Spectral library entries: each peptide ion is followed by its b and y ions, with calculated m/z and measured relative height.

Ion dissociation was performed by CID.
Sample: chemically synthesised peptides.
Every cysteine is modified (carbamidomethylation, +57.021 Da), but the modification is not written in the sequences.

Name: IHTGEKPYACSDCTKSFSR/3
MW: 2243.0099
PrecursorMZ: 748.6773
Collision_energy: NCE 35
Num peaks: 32
251.150 91 b(2)
262.151 30 y(2)
333.682 20 b(6) 2+
352.198 20 b(3)
409.219 10 y(3)
443.216 50 y(7) 2+
496.251 40 y(4)
499.259 50 b(9) 2+
500.729 20 y(8) 2+
538.262 40 b(5)
544.245 30 y(9) 2+
624.346 71 y(5)
659.779 81 y(11) 2+
666.357 71 b(6)
680.304 50 b(12) 2+
725.394 61 y(6)
741.311 40 y(12) 2+
760.319 10 b(13) 2+
789.837 172 y(13) 2+
853.885 61 y(14) 2+
874.890 40 b(15) 2+
885.425 50 y(7)
918.406 30 y(15) 2+
926.473 20 b(8)
946.917 353 y(16) 2+
997.510 999 b(9)
1000.452 50 y(8)
1035.456 20 b(18) 2+
1065.970 10 y(18) 2+
1087.484 30 y(9)
1247.514 20 y(10)
1578.667 30 y(13)

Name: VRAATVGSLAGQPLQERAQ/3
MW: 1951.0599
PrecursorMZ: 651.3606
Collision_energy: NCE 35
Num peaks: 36
218.114 20 y(2)
371.714 20 b(8) 2+
374.215 100 y(3)
398.251 30 b(4)
421.230 539 y(7) 2+
428.256 180 b(9) 2+
463.775 380 b(10) 2+
485.259 100 y(8) 2+
492.285 120 b(11) 2+
499.299 30 b(5)
503.257 170 y(4)
513.770 190 y(9) 2+
549.289 90 y(10) 2+
556.315 519 b(12) 2+
598.367 60 b(6)
604.841 40 b(13) 2+
605.831 20 y(11) 2+
631.316 130 y(5)
655.389 10 b(7)
661.383 30 b(14) 2+
677.857 20 y(13) 2+
725.412 240 b(15) 2+
727.392 10 y(14) 2+
742.421 80 b(8)
744.400 40 y(6)
789.934 230 b(16) 2+
841.453 999 y(7)
855.505 170 b(9)
867.984 390 b(17) 2+
903.503 619 b(18) 2+
926.542 140 b(10)
969.511 70 y(8)
983.563 60 b(11)
1026.533 220 y(9)
1097.570 50 y(10)
1111.622 200 b(12)

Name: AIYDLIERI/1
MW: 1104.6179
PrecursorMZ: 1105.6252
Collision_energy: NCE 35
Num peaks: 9
417.246 54 y(3)
463.219 89 b(4)
530.330 375 y(4)
576.303 107 b(5)
643.414 999 y(5)
689.387 54 b(6)
758.441 54 y(6)
818.429 36 b(7)
974.531 303 b(8)

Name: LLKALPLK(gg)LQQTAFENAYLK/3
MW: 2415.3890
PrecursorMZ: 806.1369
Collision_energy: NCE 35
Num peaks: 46
260.197 10 y(2)
355.270 40 b(3)
369.195 20 y(6) 2+
375.268 10 b(7) 2+
423.260 30 y(3)
426.307 110 b(4)
442.729 20 y(7) 2+
478.248 20 y(8) 2+
494.297 50 y(4)
496.337 70 b(8) 2+
528.772 20 y(9) 2+
539.392 430 b(5)
552.879 40 b(9) 2+
592.801 30 y(10) 2+
608.340 90 y(5)
616.908 100 b(10) 2+
636.444 30 b(6)
656.830 60 y(11) 2+
680.937 130 b(11) 2+
713.372 120 y(12) 2+
731.461 300 b(12) 2+
737.383 110 y(6)
749.528 160 b(7)
766.980 170 b(13) 2+
834.441 100 y(13) 2+
840.514 50 b(14) 2+
884.451 300 y(7)
890.983 40 y(14) 2+
905.035 80 b(15) 2+
939.510 999 y(15) 2+
955.488 210 y(8)
962.057 30 b(16) 2+
991.666 100 b(8)
996.052 150 y(16) 2+
997.575 90 b(17) 2+
1031.570 140 y(17) 2+
1056.536 280 y(9)
1079.107 110 b(18) 2+
1095.618 200 y(18) 2+
1104.750 90 b(9)
1135.649 90 b(19) 2+
1152.160 20 y(19) 2+
1184.595 110 y(10)
1232.809 30 b(10)
1312.653 50 y(11)
1425.737 40 y(12)

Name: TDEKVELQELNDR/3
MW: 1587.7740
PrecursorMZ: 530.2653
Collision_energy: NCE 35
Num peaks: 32
175.119 50 y(1)
217.082 260 b(2)
259.140 50 y(4) 2+
287.148 20 b(5) 2+
290.146 60 y(2)
323.661 50 y(5) 2+
346.124 60 b(3)
351.669 20 b(6) 2+
387.691 190 y(6) 2+
404.189 490 y(3)
408.211 190 b(7) 2+
444.233 150 y(7) 2+
472.240 619 b(8) 2+
474.219 80 b(4)
508.754 240 y(8) 2+
517.273 629 y(4)
536.761 70 b(9) 2+
558.288 40 y(9) 2+
573.288 80 b(5)
593.304 180 b(10) 2+
622.336 150 y(10) 2+
646.315 879 y(5)
650.325 60 b(11) 2+
686.857 999 y(11) 2+
702.330 230 b(6)
707.838 40 b(12) 2+
744.370 230 y(12) 2+
774.374 170 y(6)
815.415 270 b(7)
887.458 20 y(7)
943.473 90 b(8)
1072.516 90 b(9)

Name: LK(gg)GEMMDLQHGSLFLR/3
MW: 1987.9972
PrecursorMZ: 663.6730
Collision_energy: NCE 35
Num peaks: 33
288.203 10 y(2)
356.229 110 b(2)
413.251 20 b(3)
415.238 170 y(7) 2+
435.271 30 y(3)
460.204 20 b(7) 2+
516.746 20 b(8) 2+
535.809 190 y(9) 2+
542.293 40 b(4)
548.355 40 y(4)
580.776 10 b(9) 2+
593.322 60 y(10) 2+
635.388 100 y(5)
649.305 90 b(10) 2+
673.334 20 b(5)
677.816 30 b(11) 2+
692.409 280 y(6)
721.332 20 b(12) 2+
724.363 160 y(12) 2+
777.874 10 b(13) 2+
788.884 80 y(13) 2+
804.374 30 b(6)
817.395 999 y(14) 2+
829.468 210 y(7)
851.408 20 b(14) 2+
907.950 40 b(15) 2+
919.401 110 b(7)
938.464 90 y(15) 2+
957.526 50 y(8)
1032.485 30 b(8)
1070.611 20 y(9)
1160.544 40 b(9)
1185.637 10 y(10)

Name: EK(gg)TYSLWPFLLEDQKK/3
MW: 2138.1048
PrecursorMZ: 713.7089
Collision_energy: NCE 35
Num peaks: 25
372.188 30 b(2)
380.714 20 y(6) 2+
403.266 70 y(3)
437.256 50 y(7) 2+
473.235 10 b(3)
510.790 20 y(8) 2+
518.293 70 y(4)
559.316 999 y(9) 2+
636.299 20 b(4)
647.336 110 y(5)
652.356 170 y(10) 2+
690.353 30 b(10) 2+
752.414 330 y(12) 2+
760.420 160 y(6)
833.946 220 y(13) 2+
836.415 30 b(6)
873.504 100 y(7)
884.469 509 y(14) 2+
997.007 40 b(15) 2+
1005.538 160 y(15) 2+
1020.572 50 y(8)
1022.494 40 b(7)
1117.625 310 y(9)
1119.547 50 b(8)
1303.704 10 y(10)

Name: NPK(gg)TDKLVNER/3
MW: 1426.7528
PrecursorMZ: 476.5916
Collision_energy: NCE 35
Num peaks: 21
175.119 49 y(1)
212.103 25 b(2)
259.140 37 y(4) 2+
278.148 25 b(4) 2+
304.162 74 y(2)
315.682 49 y(5) 2+
379.730 12 y(6) 2+
399.709 197 b(6) 2+
418.204 851 y(3)
437.243 321 y(7) 2+
456.251 666 b(7) 2+
487.767 49 y(8) 2+
505.785 432 b(8) 2+
517.273 999 y(4)
562.807 25 b(9) 2+
608.836 247 y(9) 2+
627.328 74 b(10) 2+
630.357 284 y(5)
657.362 271 y(10) 2+
798.410 49 b(6)
911.495 12 b(7)

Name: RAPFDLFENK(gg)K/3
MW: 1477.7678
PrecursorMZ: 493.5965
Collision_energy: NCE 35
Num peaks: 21
228.146 30 b(2)
294.150 40 b(5) 2+
316.672 30 y(4) 2+
325.198 10 b(3)
350.692 160 b(6) 2+
389.251 70 y(2)
390.206 579 y(5) 2+
424.227 180 b(7) 2+
446.748 330 y(6) 2+
472.267 80 b(4)
503.294 320 y(3)
504.261 100 y(7) 2+
545.769 10 b(9) 2+
587.294 679 b(5)
632.336 789 y(4)
666.838 110 b(10) 2+
700.378 999 b(6)
779.405 330 y(5)
847.446 110 b(7)
892.489 20 y(6)
976.489 20 b(8)

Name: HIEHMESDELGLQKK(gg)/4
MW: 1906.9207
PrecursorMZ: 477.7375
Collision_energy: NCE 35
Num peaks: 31
251.150 60 b(2)
259.158 60 y(3) 2+
259.783 20 b(6) 3+
261.156 60 y(1)
315.700 220 y(4) 2+
344.211 210 y(5) 2+
370.150 20 b(9) 3+
389.251 180 y(2)
400.753 80 y(6) 2+
407.845 70 b(10) 3+
420.886 50 y(10) 3+
426.852 160 b(11) 3+
432.687 10 b(7) 2+
465.274 110 y(7) 2+
490.201 170 b(8) 2+
510.252 10 y(12) 3+
517.252 460 b(4)
553.267 30 y(13) 3+
554.722 949 b(9) 2+
566.304 50 y(9) 2+
590.961 40 y(14) 3+
611.264 220 b(10) 2+
630.393 220 y(4)
639.775 999 b(11) 2+
648.292 10 b(5)
687.415 210 y(5)
696.317 90 b(12) 2+
760.346 70 b(13) 2+
777.335 10 b(6)
829.396 10 y(13) 2+
1108.436 10 b(9)

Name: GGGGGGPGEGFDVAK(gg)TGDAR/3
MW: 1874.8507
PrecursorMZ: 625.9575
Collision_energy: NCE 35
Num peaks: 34
229.093 80 b(4)
246.156 609 y(2)
286.115 90 b(5)
343.136 120 b(6)
361.183 40 y(3)
381.199 170 y(6) 2+
416.717 220 y(7) 2+
418.204 290 y(4)
466.251 240 y(8) 2+
497.210 20 b(8)
519.252 669 y(5)
523.765 110 y(9) 2+
597.299 80 y(10) 2+
679.310 110 b(15) 2+
683.274 20 b(10)
690.331 70 y(12) 2+
718.842 60 y(13) 2+
729.834 110 b(16) 2+
758.345 130 b(17) 2+
761.390 220 y(6)
767.368 999 y(14) 2+
795.879 789 y(15) 2+
815.858 480 b(18) 2+
824.390 370 y(16) 2+
830.343 40 b(11)
832.427 190 y(7)
851.377 20 b(19) 2+
852.900 100 y(17) 2+
881.411 30 y(18) 2+
931.496 40 y(8)
945.370 150 b(12)
1044.438 100 b(13)
1046.522 30 y(9)
1115.475 70 b(14)

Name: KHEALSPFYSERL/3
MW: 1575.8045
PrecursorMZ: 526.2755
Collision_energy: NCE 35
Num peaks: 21
288.203 10 y(2)
334.174 140 y(5) 2+
382.208 80 b(7) 2+
407.708 20 y(6) 2+
417.246 80 y(3)
455.743 999 b(8) 2+
466.241 10 b(4)
499.751 260 y(8) 2+
504.278 390 y(4)
537.274 130 b(9) 2+
579.325 120 b(5)
580.790 80 b(10) 2+
645.312 10 b(11) 2+
656.333 10 y(11) 2+
666.357 320 b(6)
667.341 599 y(5)
723.362 40 b(12) 2+
724.862 30 y(12) 2+
814.409 90 y(6)
910.478 90 b(8)
911.462 100 y(7)

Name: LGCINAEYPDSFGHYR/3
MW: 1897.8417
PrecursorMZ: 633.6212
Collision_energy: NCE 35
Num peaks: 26
266.635 20 y(4) 2+
331.143 190 b(3)
338.182 50 y(2)
340.169 20 y(5) 2+
383.685 100 y(6) 2+
441.199 40 y(7) 2+
444.228 80 b(4)
489.725 260 y(8) 2+
532.263 160 y(4)
558.270 70 b(5)
571.257 350 y(9) 2+
671.297 320 y(11) 2+
679.331 80 y(5)
728.318 999 y(12) 2+
758.350 90 b(7)
766.363 90 y(6)
781.341 40 b(14) 2+
784.860 649 y(13) 2+
862.872 20 b(15) 2+
864.875 320 y(14) 2+
881.390 60 y(7)
893.386 470 y(15) 2+
921.413 50 b(8)
978.443 270 y(8)
1141.506 50 y(9)
1270.549 10 y(10)

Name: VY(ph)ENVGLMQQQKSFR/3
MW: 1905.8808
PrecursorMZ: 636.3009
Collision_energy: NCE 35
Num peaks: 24
322.187 20 y(2)
333.190 10 y(5) 2+
343.105 180 b(2)
397.219 10 y(6) 2+
409.219 80 y(3)
461.249 30 y(7) 2+
472.148 90 b(3)
526.769 200 y(8) 2+
537.314 60 y(4)
583.311 110 y(9) 2+
586.191 130 b(4)
611.822 999 y(10) 2+
661.356 100 y(11) 2+
665.373 40 y(5)
685.259 120 b(5)
718.377 290 y(12) 2+
742.281 30 b(6)
782.899 340 y(13) 2+
793.432 50 y(6)
855.365 50 b(7)
866.892 10 b(14) 2+
904.414 130 y(14) 2+
921.490 30 y(7)
1052.531 20 y(8)